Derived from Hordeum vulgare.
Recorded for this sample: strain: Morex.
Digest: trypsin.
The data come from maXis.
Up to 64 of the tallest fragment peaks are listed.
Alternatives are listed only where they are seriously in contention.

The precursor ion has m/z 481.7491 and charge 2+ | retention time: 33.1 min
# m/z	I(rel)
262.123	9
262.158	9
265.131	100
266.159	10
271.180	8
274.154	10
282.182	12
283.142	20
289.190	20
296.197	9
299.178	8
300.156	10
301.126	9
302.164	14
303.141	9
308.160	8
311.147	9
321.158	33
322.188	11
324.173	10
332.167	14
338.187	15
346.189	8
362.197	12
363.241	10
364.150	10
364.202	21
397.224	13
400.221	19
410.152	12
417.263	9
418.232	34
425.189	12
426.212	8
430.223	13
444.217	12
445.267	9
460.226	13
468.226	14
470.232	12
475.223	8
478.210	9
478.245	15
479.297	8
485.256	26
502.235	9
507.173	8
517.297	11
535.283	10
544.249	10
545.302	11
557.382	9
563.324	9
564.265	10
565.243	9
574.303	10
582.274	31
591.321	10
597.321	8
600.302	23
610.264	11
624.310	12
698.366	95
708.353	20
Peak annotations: 338.187: y2 +YR, 485.256: y3 +F, 300.156: y4++ +N, 698.366: y5 +V, 265.131: b2 +(+27.99)-VH, 364.202: b3 +V, 478.245: b4 +N, 321.158: y2-NH3, 468.226: y3-NH3, 582.274: y4-NH3, 346.189: b3-H2O, 460.226: b4-H2O, 425.189: internal NFY
Peptide: (+27.99)-VHVNFYR
Confidence: 0.85
Next best: something unlisted (confidence 0.15)
Mods: formylation on the N-terminus
Formula: C45H63N13O11
Precursor mass error: +6.9 ppm
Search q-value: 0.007
Source protein: 30S ribosomal protein S4, chloroplastic (F2D702)
Position in protein: 2-8
Organism: Hordeum vulgare
Measured neutral mass: 961.484 Da
Residues the ladder does not order: V1-H2, Y6-R7